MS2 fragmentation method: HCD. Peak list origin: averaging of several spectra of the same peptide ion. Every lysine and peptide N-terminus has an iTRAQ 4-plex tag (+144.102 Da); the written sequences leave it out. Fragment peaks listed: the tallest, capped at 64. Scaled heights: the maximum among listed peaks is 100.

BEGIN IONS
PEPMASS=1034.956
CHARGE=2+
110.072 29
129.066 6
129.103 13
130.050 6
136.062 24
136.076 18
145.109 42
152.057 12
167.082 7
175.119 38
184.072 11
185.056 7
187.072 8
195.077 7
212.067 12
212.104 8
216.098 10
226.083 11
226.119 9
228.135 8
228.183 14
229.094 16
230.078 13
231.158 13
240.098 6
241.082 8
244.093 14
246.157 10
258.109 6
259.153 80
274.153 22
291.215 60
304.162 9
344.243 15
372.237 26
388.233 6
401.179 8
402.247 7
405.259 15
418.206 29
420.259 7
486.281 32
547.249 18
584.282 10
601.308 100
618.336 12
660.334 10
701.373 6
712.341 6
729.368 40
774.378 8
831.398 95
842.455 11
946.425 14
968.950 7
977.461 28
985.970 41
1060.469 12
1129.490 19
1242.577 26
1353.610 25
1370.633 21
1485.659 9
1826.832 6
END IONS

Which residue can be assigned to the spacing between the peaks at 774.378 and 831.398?
Gap 57.020: glycine (G), residue mass 57.021.

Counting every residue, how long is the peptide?
The peptide is 16 residues long.

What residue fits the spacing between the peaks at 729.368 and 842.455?
The gap amounts to 113.087; the matching residue is leucine or isoleucine (L/I) at residue mass 113.084.

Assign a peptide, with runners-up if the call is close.
NINDQIS(ph)NDGNIENER
Assignment confidence: 0.99
Could also be: n/a

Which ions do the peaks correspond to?
175.119 y1, 304.162 y2, 418.206 y3, 547.249 y4, 660.334 y5, 774.378 y6, 831.398 y7, 946.425 y8, 1060.469 y9, 259.153 b1, 372.237 b2, 486.281 b3, 601.308 b4, 729.368 b5, 842.455 b6, 401.179 y3-NH3, 1129.490 y10-H3PO4, 1242.577 y11-H3PO4, 1370.633 y12-H3PO4, 1485.659 y13-H3PO4, 584.282 b4-NH3, 712.341 b5-NH3, 231.158 a1, 344.243 a2, 701.373 a5, 985.970 prec-H3PO4^2+, 216.098 DQ-CO internal, 228.135 IN internal, 230.078 ND internal, 244.093 DQ internal, 145.109 intact tag